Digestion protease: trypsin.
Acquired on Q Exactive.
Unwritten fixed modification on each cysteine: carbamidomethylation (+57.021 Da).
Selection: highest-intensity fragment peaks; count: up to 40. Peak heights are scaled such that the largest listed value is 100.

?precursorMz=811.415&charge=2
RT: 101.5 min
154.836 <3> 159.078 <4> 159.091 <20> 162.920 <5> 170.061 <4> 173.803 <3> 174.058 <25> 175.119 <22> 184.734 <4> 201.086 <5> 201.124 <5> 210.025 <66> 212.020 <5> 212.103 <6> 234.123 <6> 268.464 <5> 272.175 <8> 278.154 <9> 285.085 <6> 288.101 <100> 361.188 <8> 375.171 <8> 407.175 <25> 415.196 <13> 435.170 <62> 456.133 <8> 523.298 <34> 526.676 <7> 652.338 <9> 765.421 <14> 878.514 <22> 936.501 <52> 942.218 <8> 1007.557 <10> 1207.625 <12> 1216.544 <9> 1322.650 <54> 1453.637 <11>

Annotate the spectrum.
mz,ion
175.119,y1+ +R
523.298,y4+ +GYK
652.338,y5+ +E
765.421,y6+ +L
878.514,y7+ +L
1007.557,y8+ +E
1207.625,y10+ +AE
1322.650,y11+ +D
415.196,b3+ +IWD
272.175,a2+
159.091,imm. W

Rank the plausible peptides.
IWDAEELLEGYKR 0.99